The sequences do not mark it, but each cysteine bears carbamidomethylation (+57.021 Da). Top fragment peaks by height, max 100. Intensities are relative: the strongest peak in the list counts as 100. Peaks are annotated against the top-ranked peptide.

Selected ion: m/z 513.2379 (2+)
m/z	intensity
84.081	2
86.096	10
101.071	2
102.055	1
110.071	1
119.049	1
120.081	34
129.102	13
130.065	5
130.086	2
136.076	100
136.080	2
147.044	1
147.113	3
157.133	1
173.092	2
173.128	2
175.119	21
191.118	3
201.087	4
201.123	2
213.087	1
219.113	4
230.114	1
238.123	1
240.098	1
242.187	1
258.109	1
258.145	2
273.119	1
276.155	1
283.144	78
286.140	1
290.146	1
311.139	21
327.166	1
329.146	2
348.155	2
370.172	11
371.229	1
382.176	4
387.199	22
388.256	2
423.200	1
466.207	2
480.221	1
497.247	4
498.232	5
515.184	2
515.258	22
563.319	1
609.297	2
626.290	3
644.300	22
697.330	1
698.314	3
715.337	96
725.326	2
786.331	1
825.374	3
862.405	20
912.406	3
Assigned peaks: 175.119 y1 | 290.146 y2 | 387.199 y3 | 515.258 y4 | 644.300 y5 | 715.337 y6 | 862.405 y7 | 311.139 b2 | 382.176 b3 | 273.119 y2-NH3 | 370.172 y3-NH3 | 497.247 y4-H2O | 498.232 y4-NH3 | 626.290 y5-H2O | 697.330 y6-H2O | 698.314 y6-NH3 | 283.144 a2 | 173.092 internal-AE-CO | 191.118 internal-FA-CO | 201.087 internal-AE | 213.087 internal-PD | 219.113 internal-FA | 230.114 internal-EQ-CO | 240.098 internal-EQ-H2O | 258.109 internal-EQ | 329.146 internal-AEQ | 348.155 internal-FAE | 101.071 imm. Q | 102.055 imm. E | 120.081 imm. F | 136.076 imm. Y
Top hit: YFAEQPDR [0.99]
Error: -0.2 ppm
Matched intensity: 87%
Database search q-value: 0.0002
Precursor neutral mass: 1024.461 Da
Stretches of unproven order: none

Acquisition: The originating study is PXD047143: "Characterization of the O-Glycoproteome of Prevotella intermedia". Species sampled: Prevotella intermedia ATCC 25611 = DSM 20706. Sample details: strain: ATCC 25611. Protease: trypsin. Instrument and fragmentation method: Orbitrap Fusion Lumos, HCD.